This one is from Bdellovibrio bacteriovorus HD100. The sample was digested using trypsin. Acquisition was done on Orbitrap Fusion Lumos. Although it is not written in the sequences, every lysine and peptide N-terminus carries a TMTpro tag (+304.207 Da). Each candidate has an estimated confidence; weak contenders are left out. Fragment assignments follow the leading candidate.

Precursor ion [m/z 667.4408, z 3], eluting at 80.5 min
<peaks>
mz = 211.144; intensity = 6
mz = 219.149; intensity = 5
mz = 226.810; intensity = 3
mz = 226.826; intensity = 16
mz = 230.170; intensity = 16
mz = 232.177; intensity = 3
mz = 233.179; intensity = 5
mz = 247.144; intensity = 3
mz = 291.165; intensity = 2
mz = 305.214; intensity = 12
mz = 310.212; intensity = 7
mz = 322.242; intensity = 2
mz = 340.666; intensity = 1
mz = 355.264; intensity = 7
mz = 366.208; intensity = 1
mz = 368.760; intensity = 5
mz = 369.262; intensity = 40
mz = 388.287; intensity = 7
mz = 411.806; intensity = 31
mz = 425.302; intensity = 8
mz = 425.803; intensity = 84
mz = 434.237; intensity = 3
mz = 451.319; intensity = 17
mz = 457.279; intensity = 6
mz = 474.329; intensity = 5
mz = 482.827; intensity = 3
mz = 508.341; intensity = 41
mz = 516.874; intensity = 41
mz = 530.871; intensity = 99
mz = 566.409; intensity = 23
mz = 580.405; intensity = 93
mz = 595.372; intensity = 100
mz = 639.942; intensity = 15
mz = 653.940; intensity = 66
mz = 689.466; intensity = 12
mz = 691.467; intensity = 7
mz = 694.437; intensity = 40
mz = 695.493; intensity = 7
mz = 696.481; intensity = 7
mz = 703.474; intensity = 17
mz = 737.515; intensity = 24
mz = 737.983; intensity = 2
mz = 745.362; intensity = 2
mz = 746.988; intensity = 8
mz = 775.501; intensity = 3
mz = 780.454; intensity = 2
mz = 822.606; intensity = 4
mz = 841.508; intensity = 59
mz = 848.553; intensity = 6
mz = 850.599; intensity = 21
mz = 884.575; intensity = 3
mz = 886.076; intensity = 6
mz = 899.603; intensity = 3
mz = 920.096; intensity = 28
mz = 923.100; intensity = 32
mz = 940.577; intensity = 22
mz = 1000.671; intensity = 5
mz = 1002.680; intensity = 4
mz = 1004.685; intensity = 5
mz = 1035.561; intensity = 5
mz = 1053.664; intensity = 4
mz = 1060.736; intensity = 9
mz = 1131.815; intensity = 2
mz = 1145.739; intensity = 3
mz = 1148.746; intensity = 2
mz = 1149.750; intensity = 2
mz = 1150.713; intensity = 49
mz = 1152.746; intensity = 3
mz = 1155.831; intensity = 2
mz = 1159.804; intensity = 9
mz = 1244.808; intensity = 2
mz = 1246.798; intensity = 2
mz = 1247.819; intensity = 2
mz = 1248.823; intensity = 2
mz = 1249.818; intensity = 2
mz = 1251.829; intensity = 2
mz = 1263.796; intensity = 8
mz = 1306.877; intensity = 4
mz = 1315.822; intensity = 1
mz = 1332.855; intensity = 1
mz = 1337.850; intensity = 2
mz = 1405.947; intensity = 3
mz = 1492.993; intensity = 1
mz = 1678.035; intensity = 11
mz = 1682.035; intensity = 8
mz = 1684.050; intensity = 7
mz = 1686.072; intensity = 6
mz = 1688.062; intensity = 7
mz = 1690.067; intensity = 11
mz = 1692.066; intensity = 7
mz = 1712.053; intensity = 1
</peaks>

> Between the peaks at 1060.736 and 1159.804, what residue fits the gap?
The separation is 99.068, consistent with valine (V) at residue mass 99.068.

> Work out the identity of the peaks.
- y1, 451.32
- y2, 508.34
- y3, 595.37
- y4, 694.44
- y5, 841.51
- y6, 940.58
- y7, 1053.66
- y8, 1150.71
- y9, 1263.80
- b1, 737.52
- b1^2+, 369.26
- b2, 850.60
- b2^2+, 425.80
- b3^2+, 474.33
- b4, 1060.74
- b4^2+, 530.87
- b5, 1159.80
- b5^2+, 580.41
- b6, 1306.88
- b6^2+, 653.94
- b7, 1405.95
- b7^2+, 703.47
- b8^2+, 746.99
- b9^2+, 775.50
- b8-18^2+, 737.98
- a2, 822.61
- a5, 1131.82
- internal IP, 211.14
- internal VF-28, 219.15
- internal VF, 247.14
- internal PLV, 310.21
- internal PLVF, 457.28
- intact tag, 305.21

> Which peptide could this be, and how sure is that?
KIPLVFVSGK - secure

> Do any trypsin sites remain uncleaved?
Number missed: 1, directly after K1.

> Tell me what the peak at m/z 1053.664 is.
m/z 1053.664 is assigned as y7, that is, the last 7 residues (LVFVSGK), charge 1+.

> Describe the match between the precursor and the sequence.
The theoretical m/z is 667.4411, which gives an error of -0.5 ppm.

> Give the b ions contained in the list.
b1, b2, b3, b4, b5, b6, b7, b8 and b9.